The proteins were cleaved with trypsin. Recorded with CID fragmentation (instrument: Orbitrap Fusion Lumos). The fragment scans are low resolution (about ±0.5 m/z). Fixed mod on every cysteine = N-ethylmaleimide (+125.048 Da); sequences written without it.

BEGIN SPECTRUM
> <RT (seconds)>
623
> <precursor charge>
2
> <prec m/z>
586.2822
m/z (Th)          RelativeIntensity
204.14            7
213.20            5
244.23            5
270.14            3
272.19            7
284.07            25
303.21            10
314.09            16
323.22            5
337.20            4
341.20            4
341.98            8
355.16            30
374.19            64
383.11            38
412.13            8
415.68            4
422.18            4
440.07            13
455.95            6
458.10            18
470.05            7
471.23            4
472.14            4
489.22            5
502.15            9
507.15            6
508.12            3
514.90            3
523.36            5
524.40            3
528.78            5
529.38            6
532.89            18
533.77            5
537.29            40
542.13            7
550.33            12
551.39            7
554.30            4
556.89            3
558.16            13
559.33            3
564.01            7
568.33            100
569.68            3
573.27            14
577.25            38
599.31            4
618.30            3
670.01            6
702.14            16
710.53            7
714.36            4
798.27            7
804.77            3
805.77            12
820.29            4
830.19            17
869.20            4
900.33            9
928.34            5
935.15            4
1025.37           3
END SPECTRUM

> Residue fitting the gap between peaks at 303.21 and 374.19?
That is a gap of 70.98, so it matches alanine (A) (residue mass 71.04).

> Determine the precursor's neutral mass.
Taking the proton mass 1.00728 off the m/z and then multiplying by 2 gives 1170.550 Da.

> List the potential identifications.
1. CLQEAQAQR, 98%

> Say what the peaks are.
y3 at 374.19 | precursor-H2O++ at 577.25 | y7 at 830.19 | a2 at 314.09 | y6 at 702.14 | y5 at 573.27 | y2 at 303.21 | y4 at 502.15 | b2 at 341.98 | b3 at 470.05 | b6 at 798.27 | b4 at 599.31 | b7 at 869.20

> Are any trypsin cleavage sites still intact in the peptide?
None.

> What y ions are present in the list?
y2, y3, y4, y5, y6 and y7.

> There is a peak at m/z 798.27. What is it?
m/z 798.27 is labelled b6, which refers to the first 6 residues (CLQEAQ), charge 1+.